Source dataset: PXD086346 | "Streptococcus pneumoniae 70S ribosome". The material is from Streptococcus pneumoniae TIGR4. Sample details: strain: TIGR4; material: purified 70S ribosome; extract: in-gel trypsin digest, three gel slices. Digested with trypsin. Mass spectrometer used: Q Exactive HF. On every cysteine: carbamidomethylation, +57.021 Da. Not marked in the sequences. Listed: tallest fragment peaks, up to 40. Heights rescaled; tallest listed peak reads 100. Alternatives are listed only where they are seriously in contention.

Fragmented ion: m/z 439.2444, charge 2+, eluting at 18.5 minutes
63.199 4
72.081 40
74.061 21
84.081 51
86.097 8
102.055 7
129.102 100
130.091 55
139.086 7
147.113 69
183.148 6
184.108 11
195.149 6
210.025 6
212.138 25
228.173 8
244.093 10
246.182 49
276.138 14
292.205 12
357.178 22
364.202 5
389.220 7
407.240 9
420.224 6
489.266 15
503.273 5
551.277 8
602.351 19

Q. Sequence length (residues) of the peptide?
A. 7 residues in total.

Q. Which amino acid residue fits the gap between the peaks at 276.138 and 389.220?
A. The distance between the peaks is 113.082, which fits the residue mass of leucine or isoleucine (L/I), 113.084.

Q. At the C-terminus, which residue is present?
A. The residue is lysine (K).

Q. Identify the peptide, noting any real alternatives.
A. M(ox)KLNEVK (confidence 99%)

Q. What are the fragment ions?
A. 72.08 -> Imm-V | 84.08 -> Imm-K-NH3 | 86.10 -> Imm-L/I | 102.06 -> Imm-E | 129.10 -> y1-H2O | 147.11 -> y1 | 212.14 -> b2-CH4SO | 246.18 -> y2 | 276.14 -> b2 | 357.18 -> int. LNE | 389.22 -> b3 | 489.27 -> y4 | 602.35 -> y5

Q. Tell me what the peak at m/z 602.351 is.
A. Ion: y5. m/z: 602.351. Corresponds to the last 5 residues (LNEVK), charge 1+.

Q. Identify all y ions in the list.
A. y1, y2, y4 and y5.